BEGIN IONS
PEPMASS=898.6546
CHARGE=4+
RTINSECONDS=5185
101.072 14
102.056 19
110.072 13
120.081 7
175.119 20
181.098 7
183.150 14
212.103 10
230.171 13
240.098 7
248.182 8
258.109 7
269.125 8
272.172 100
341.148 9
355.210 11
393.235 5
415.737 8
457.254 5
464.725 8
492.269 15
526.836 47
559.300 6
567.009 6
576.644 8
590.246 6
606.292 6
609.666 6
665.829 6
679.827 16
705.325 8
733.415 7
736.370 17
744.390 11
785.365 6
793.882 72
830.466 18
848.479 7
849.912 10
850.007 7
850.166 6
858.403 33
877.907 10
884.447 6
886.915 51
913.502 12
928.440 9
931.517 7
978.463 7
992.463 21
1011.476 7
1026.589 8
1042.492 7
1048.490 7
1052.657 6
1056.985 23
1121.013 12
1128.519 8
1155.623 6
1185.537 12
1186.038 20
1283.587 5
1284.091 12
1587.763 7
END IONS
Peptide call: (+229.16)-YSEERESTFLDEGPNEQEIT(+79.97)PLQHT(+79.97)PR 99%
Modified residues: a TMT 6/10/11-plex tag on the N-terminus, phosphorylation on T20 and phosphorylation on T25
Formula: C145[13C]4H230N39[15N]O59P2
Intensity explained: 72%
Backbone bonds with an ion: 15 of 26
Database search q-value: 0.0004
Protein: Microtubule-associated protein 1A (Map1a, Q9QYR6)
Protein's organism: Mus musculus
Neutral mass: 3590.589 Da
Marked peaks: 101.072: immonium Q, 102.056: immonium E, 110.072: immonium H, 120.081: immonium F, 175.119: y1, 212.103: int. PN, 230.171: intact tag, 240.098: int. EQ-H2O, 258.109: int. EQ, 269.125: int. GPN, 272.172: y2, 341.148: int. PNE, 355.210: y3-H3PO4, 393.235: b1, 415.737: y7-H3PO4++, 464.725: y7++, 492.269: y4-H3PO4, 590.246: y4, 606.292: b8++, 679.827: b9++, 733.415: y6-H3PO4, 736.370: b10++, 785.365: b11-NH3++, 793.882: b11++, 830.466: y7-H3PO4, 858.403: b12++, 877.907: b13-H2O++, 886.915: b13++, 928.440: y7, 992.463: b15++, 1011.476: y8-H3PO4, 1056.985: b16++, 1121.013: b17++, 1185.537: b18++, 1186.038: b18++ isotope, 1283.587: b20-H3PO4++, 1284.091: b20-H3PO4++ isotope

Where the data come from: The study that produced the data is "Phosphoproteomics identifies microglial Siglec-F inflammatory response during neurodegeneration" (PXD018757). Sample species: Mus musculus. Urea lysis, trypsin digestion, TMT 6/10-plex labelling, pTyr IP plus IMAC, pSer/pThr motif IP, high-pH fractionation, Fe-NTA; nanoLC-MS/MS on Q Exactive Plus/HF-X Orbitrap, HCD. Proteolytic enzyme: trypsin. The fragments were produced by HCD.